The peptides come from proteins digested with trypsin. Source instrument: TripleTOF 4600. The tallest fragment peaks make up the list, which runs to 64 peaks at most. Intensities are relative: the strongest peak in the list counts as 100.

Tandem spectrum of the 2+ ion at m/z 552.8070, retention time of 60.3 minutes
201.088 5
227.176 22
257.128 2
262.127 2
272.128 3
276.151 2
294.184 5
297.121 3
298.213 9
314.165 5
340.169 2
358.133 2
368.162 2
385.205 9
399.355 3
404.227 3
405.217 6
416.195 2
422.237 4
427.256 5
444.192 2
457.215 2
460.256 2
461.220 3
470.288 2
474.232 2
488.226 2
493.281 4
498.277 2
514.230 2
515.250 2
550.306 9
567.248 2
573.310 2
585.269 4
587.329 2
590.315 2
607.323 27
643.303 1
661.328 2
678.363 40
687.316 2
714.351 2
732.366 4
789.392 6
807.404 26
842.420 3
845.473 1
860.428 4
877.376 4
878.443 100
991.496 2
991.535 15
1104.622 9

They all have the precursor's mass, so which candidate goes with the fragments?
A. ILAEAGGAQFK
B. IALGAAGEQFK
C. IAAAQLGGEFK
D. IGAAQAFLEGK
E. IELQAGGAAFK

ILAEAGGAQFK, choice A. The b and y ion matches total 12 for A, 6 for B, 2 for C, 1 for D and 4 for E.

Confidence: firm, 99%
Matched peaks: internal AE (201.088); b2 (227.176); internal GAQ (257.128); internal AEA (272.128); y2 (294.184); b3 (298.213); y3-NH3 (405.217); y3 (422.237); b4 (427.256); y4 (493.281); y5 (550.306); y6 (607.323); y7-NH3 (661.328); y7 (678.363); y8-H2O (789.392); y8 (807.404); y9-H2O (860.428); y9 (878.443); y10 (991.535)